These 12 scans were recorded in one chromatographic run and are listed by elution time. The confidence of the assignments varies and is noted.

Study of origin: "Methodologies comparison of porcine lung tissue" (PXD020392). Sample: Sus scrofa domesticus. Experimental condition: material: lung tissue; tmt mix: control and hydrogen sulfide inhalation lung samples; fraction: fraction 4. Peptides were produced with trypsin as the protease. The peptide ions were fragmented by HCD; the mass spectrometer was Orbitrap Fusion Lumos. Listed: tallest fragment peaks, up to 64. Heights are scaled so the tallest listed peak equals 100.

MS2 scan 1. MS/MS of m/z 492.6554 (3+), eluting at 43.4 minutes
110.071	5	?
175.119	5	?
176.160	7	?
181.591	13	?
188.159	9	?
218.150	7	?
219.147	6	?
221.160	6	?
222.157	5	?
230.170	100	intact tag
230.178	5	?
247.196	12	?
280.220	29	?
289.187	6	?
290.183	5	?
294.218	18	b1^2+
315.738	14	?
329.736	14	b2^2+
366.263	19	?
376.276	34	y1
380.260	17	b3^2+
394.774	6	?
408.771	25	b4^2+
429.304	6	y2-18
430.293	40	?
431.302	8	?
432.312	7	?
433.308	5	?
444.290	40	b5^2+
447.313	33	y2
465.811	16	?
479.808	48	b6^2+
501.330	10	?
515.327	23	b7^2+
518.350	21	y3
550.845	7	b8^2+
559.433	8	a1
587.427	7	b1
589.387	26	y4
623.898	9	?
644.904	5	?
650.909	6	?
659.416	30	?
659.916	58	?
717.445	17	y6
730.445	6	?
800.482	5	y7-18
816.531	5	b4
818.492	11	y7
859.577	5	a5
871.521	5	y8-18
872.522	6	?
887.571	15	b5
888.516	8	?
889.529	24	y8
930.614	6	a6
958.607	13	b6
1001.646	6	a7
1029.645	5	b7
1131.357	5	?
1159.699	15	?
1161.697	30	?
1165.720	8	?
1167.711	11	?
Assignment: (tmt)-K(tmt)ATGAAAAK(tmt)
Confidence in the match: very high

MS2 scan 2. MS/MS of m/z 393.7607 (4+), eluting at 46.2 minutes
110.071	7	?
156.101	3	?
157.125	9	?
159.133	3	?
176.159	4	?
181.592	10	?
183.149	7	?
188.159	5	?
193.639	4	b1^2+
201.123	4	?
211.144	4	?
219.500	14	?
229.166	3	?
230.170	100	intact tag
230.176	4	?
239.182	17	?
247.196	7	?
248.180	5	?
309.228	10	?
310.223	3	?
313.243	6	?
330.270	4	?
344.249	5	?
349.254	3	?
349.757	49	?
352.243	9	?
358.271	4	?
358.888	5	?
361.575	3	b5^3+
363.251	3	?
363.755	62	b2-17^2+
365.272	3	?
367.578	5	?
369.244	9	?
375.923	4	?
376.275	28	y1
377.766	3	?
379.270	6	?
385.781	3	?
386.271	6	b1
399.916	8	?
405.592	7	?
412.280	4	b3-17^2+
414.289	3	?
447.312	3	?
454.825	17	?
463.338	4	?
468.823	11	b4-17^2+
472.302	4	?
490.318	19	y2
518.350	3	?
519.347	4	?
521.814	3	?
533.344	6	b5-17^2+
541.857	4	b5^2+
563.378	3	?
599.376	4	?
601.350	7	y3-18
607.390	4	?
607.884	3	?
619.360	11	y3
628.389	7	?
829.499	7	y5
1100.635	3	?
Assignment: (tmt)-RK(tmt)PLENK(tmt)
Confidence in the match: very high

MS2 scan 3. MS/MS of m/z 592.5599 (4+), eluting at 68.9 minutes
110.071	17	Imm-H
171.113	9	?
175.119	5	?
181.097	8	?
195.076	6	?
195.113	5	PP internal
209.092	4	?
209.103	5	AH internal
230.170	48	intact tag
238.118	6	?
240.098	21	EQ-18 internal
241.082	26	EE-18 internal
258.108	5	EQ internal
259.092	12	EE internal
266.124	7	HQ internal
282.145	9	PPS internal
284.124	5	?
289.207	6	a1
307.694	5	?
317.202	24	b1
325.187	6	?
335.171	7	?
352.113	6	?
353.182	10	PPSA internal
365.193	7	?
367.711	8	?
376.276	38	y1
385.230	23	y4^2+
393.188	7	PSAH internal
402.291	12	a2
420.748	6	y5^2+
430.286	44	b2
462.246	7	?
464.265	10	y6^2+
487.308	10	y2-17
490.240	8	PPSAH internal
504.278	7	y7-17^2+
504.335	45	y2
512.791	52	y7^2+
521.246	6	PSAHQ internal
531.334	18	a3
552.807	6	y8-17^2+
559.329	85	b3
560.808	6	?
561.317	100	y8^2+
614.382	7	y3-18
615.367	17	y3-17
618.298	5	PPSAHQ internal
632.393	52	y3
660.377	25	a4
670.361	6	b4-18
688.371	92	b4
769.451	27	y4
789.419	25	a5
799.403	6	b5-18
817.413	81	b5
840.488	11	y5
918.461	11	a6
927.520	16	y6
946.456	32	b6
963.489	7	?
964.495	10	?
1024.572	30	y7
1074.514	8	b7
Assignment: (tmt)-SLEEEEQATPPSAHQQK(tmt)
Confidence in the match: very high

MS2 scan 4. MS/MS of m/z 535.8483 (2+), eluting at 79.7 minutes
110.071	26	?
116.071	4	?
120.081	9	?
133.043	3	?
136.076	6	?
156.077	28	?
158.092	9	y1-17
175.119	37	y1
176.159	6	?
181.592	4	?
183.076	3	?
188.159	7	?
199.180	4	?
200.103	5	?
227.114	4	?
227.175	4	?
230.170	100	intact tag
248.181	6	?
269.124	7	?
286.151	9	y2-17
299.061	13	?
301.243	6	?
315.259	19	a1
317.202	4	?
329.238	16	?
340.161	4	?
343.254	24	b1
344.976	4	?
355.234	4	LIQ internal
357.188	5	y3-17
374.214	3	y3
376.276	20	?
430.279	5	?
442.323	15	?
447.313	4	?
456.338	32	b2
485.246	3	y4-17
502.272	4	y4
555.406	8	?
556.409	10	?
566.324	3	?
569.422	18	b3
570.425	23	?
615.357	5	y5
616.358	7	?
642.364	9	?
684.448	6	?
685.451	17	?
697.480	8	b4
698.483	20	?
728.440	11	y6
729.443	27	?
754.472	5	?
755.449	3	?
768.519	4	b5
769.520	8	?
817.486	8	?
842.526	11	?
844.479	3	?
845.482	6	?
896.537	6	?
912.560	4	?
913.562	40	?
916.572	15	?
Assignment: (tmt)-ILIQAQR
Confidence in the match: moderate
Not ruled out: (tmt)-ILLQAQR (very low)

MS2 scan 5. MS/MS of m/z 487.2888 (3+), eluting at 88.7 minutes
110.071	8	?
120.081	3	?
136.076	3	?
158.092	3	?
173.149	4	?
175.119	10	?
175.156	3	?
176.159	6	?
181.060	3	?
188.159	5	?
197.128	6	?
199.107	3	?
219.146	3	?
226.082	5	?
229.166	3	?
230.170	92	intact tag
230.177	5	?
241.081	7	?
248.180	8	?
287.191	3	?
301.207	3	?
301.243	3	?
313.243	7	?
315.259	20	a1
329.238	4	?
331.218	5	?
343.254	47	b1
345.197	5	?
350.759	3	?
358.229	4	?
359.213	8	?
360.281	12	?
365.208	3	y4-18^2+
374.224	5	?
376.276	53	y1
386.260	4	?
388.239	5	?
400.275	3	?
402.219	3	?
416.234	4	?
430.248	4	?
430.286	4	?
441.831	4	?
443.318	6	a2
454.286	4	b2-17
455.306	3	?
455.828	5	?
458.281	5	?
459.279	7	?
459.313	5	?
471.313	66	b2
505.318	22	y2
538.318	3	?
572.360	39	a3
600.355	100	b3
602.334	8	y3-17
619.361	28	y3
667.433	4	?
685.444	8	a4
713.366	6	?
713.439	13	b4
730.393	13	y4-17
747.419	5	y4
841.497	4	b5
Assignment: (tmt)-IQELQNEK(tmt)
Confidence in the match: very high

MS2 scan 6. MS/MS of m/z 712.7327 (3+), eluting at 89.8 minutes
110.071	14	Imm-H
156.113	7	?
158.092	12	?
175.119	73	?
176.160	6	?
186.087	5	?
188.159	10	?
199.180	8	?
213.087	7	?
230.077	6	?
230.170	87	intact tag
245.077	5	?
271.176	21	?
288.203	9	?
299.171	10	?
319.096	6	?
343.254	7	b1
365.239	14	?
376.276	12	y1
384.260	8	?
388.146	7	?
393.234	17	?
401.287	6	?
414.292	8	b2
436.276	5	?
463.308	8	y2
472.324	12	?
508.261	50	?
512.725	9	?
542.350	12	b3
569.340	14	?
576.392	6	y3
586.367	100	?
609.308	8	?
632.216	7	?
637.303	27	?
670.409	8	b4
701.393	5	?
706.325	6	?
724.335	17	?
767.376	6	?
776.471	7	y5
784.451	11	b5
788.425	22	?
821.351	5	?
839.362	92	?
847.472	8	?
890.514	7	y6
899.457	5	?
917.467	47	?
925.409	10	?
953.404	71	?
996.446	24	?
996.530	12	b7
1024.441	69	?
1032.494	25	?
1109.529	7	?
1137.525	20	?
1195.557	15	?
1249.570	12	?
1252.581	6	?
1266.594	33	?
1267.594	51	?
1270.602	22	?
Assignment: (tmt)-LAQQNPDLHNAELSK(tmt)
Confidence in the match: high
Likely interfering peptide: (tmt)-YDESDNALIR, 2+, precursor 712.87. Ions: y1 175.119, y2 288.203, y3 401.287, y4 472.324, b2 508.261, y5 586.367, b3 637.303, y6 701.393, b4 724.335, y7 788.425, b5 839.362, y8 917.467, b6 953.404, b7 1024.441, y9 1032.494, b8 1137.525

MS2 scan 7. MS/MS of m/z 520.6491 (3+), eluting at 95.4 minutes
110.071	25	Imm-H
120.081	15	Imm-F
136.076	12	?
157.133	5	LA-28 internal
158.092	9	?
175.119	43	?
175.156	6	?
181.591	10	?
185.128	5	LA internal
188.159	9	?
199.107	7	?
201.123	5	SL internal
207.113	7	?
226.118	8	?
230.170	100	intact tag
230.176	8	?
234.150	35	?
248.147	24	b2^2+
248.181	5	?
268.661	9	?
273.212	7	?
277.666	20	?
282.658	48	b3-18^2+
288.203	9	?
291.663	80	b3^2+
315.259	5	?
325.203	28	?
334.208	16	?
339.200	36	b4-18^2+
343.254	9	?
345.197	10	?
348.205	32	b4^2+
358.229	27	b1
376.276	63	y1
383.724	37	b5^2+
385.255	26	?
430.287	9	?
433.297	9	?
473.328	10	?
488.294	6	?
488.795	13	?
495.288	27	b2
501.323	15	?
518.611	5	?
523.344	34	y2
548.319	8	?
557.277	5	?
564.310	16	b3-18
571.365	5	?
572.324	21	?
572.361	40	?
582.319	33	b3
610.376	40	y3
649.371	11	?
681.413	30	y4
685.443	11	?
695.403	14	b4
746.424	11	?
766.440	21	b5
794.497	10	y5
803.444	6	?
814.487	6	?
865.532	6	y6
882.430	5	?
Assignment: (tmt)-QHSLALASFK(tmt)
Confidence in the match: very high

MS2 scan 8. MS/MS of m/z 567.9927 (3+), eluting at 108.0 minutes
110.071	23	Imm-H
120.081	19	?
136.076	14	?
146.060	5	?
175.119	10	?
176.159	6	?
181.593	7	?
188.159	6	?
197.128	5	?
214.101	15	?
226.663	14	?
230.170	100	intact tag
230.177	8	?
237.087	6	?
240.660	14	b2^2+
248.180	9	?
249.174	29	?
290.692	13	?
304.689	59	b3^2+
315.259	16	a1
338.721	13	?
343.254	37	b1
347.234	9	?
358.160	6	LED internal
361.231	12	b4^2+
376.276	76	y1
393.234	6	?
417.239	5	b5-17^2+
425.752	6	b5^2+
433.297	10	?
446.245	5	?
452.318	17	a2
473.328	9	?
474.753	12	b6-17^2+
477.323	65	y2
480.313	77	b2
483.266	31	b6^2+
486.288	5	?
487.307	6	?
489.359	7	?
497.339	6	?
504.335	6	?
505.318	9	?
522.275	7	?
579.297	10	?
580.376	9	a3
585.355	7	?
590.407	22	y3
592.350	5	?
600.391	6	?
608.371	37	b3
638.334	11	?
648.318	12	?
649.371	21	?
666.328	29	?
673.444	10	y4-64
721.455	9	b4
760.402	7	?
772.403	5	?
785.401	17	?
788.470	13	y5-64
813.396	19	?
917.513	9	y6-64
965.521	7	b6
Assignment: (tmt)-LHQLEDM(ox)LTK(tmt)
Confidence in the match: very high

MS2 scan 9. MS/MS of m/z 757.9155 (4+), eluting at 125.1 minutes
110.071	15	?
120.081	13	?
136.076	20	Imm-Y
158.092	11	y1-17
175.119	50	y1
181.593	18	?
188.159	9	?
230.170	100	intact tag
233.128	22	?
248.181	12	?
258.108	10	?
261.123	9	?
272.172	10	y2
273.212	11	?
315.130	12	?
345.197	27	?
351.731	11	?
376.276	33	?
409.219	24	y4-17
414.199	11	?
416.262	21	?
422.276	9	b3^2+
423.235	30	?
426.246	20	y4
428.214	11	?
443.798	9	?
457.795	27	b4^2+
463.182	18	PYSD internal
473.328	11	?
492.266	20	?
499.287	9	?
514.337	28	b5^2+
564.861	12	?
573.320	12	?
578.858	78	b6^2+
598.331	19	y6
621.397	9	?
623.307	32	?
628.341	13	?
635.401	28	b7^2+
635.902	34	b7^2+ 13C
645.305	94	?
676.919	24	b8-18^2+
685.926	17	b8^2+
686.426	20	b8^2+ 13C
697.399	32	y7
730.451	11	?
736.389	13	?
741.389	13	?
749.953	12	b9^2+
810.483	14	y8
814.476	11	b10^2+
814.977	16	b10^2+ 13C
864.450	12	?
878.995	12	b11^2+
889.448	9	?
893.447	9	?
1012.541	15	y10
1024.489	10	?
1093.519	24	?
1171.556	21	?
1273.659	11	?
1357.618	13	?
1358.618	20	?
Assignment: (tmt)-K(tmt)QQAIELTQEEPYSDIVATPGPR
Confidence in the match: very high
Likely interfering peptide: (tmt)-DFMIQGGDFTR, 2+, precursor 758.38. Ions: y3 423.235, b2 492.266, b3 623.307, b4 736.389, b5 864.450, y8 893.447, y9 1024.489, b8 1093.519, y10 1171.556

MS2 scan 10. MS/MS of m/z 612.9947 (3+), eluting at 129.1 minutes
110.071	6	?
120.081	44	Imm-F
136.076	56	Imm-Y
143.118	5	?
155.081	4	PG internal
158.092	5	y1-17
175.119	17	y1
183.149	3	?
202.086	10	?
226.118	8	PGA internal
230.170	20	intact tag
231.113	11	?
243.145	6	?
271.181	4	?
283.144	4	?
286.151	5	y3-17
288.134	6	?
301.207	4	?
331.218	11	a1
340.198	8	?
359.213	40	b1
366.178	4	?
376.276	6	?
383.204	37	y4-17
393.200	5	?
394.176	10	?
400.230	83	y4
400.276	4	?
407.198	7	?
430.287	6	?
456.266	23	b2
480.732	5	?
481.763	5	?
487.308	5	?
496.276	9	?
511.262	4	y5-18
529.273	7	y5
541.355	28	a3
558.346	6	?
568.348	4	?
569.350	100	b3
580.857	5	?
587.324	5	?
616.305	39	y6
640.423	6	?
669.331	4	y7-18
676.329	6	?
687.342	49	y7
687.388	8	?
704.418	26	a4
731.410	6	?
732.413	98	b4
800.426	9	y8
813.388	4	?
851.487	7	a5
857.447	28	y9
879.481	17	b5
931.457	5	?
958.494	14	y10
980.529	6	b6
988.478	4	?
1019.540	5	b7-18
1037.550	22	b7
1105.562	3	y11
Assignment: (tmt)-EPIYFTGLASEPGAR
Confidence in the match: very high

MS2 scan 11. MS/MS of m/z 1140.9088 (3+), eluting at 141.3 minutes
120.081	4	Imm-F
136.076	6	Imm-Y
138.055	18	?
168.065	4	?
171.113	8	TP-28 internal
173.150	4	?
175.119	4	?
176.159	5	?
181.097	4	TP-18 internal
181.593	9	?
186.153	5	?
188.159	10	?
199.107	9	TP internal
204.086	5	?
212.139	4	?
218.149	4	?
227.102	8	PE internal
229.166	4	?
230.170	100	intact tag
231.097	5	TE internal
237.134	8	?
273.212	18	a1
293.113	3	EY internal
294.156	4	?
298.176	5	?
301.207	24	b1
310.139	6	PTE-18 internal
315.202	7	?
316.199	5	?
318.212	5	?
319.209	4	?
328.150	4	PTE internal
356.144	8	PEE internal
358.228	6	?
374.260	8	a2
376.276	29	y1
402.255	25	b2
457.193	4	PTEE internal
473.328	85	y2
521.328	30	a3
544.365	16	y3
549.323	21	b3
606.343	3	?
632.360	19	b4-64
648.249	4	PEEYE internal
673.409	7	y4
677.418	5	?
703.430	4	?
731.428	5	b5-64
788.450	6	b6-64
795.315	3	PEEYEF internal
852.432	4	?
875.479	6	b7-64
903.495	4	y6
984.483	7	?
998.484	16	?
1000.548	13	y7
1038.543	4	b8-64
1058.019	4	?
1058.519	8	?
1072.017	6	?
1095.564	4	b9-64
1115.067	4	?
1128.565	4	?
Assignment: (tmt)-ATFM(ox)VGSYGPRPEEYEFLTPTEEAPK(tmt)
Confidence in the match: high

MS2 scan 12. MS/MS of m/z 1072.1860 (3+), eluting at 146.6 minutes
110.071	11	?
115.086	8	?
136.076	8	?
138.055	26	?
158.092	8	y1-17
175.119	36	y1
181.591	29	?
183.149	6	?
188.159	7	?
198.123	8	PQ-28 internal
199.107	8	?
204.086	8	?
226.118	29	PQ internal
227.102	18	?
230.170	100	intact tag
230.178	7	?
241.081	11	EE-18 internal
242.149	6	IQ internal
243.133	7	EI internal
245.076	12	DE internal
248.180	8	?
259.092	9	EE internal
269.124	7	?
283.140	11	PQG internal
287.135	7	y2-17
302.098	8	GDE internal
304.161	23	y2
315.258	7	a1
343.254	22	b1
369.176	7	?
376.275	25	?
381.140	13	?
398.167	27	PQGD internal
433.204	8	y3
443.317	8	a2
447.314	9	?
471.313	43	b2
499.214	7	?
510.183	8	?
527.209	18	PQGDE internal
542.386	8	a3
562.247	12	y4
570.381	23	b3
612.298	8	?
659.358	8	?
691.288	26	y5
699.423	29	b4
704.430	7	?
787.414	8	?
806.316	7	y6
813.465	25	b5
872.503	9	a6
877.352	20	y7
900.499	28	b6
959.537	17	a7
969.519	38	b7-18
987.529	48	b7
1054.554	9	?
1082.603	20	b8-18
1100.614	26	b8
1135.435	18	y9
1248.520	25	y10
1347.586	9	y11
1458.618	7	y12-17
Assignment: (tmt)-LQVENSSLPQGDEIQVIEEADEEEER
Confidence in the match: very high